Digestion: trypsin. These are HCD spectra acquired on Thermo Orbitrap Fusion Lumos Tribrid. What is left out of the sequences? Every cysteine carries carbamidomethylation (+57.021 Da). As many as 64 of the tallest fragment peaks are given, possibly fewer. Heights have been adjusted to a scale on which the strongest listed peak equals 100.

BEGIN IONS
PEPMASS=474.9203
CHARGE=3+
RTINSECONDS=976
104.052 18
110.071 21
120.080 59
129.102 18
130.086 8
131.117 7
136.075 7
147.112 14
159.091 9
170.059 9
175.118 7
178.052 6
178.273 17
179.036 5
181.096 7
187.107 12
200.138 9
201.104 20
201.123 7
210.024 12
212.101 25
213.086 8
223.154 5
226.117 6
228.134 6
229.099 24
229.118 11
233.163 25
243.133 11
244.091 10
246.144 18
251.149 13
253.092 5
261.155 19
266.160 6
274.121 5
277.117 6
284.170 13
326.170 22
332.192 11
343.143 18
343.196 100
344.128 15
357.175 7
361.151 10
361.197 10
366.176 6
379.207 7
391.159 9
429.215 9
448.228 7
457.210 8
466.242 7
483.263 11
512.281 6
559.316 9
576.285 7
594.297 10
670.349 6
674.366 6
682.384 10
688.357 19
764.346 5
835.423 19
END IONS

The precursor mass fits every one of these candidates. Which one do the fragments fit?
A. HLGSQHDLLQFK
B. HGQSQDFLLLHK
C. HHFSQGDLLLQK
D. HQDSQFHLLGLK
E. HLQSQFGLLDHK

Candidate E.

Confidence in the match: secure
Ions assigned: 147.112 y1 | 284.170 y2 | 512.281 y4 | 682.384 y6 | 251.149 b2 | 379.207 b3 | 466.242 b4 | 594.297 b5 | 129.102 y1-H2O | 130.086 y1-NH3 | 266.160 y2-H2O | 361.197 b3-H2O | 448.228 b4-H2O | 576.285 b5-H2O | 223.154 a2 | 366.176 internal-LDH | 110.071 immonium H | 120.080 immonium F